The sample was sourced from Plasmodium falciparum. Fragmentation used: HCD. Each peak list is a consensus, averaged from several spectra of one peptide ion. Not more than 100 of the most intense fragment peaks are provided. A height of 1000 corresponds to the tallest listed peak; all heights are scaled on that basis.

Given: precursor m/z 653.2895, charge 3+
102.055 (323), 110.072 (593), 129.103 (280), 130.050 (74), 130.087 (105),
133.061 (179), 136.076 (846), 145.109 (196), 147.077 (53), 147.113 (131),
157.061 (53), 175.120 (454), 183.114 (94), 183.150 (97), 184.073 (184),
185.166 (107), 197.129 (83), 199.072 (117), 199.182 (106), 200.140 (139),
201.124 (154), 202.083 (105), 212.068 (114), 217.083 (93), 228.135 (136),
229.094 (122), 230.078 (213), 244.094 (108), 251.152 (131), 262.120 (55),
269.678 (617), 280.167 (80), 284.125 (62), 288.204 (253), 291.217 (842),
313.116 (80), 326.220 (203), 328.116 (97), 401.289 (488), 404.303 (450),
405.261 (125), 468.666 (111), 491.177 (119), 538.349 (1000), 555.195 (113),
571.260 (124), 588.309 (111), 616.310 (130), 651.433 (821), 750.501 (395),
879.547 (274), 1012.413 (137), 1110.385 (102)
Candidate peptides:
1. [+144.1021]-S[+79.9663]NENNS[+79.9663]EEVIHLLR, 99%
Calculated monoisotopic mass: 1956.8465 Da
Share of listed intensity explained: 52%
Bond coverage: 8 of 13
Peaks accounted for:
- 538.35: y4
- 651.43: y5
- 269.68: y4(2+)
- 110.07: immonium H
- 401.29: y3
- 175.12: y1
- 750.50: y6
- 102.06: immonium E
- 879.55: y7
- 288.20: y2
- 326.22: y5(2+)
- 145.11: cleaved tag
- 251.15: internal-IH
- 571.26: b4-98
- 229.09: internal-NN
- 555.20: b3
- 244.09: internal-NE
- 1110.39: b8-98